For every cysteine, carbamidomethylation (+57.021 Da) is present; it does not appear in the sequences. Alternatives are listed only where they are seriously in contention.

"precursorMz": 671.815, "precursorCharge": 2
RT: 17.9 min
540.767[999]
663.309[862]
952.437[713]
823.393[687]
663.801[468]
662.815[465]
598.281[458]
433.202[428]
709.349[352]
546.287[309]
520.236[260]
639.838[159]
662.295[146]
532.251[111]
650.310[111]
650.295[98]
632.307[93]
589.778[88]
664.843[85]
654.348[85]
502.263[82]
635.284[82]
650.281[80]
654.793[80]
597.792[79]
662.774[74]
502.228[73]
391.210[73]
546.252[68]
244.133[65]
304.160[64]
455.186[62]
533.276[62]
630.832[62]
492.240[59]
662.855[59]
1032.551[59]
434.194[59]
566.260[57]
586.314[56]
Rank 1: FDKENYIEER
ID confidence: 99%
Alternative assignments: none close
Modified residues: none | Calculated monoisotopic mass: 1341.6201 Da | Neutral mass: 1341.615 Da | Residues whose order the peaks leave open: E9-R10
Annotated peaks:
540.767[999] "y8 2+"
663.309[862] "?"
952.437[713] "y7"
823.393[687] "y6"
663.801[468] "?"
662.815[465] "parent-H2O 2+"
598.281[458] "y9 2+"
433.202[428] "y3"
709.349[352] "y5"
546.287[309] "y4"
520.236[260] "b4"
639.838[159] "?"
662.295[146] "?"
532.251[111] "y8-NH3 2+"
650.310[111] "?"
650.295[98] "?"
632.307[93] "?"
589.778[88] "?"
664.843[85] "?"
654.348[85] "?"
502.263[82] "?"
635.284[82] "?"
650.281[80] "?"
654.793[80] "?"
597.792[79] "?"
662.774[74] "?"
502.228[73] "b4-H2O"
391.210[73] "?"
546.252[68] "?"
244.133[65] "?"
304.160[64] "y2"
455.186[62] "?"
533.276[62] "?"
630.832[62] "?"
492.240[59] "a4"
662.855[59] "?"
1032.551[59] "?"
434.194[59] "?"
566.260[57] "?"
586.314[56] "?"

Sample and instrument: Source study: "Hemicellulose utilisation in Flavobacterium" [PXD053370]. Taxonomy: Flavobacterium sp. F52. Cultures harvested at mid-late growth, lysed by boiling in LDS buffer, single SDS-PAGE gel band excised, reduced/alkylated, trypsin digested; nanoLC-ESI-MS/MS on Orbitrap Fusion, 60 min gradient, 25 cm column; MaxQuant LFQ. Sample details: material: whole cells; medium: minimal A medium with glucose. Proteins were digested with trypsin. Spectrometer: Orbitrap Fusion.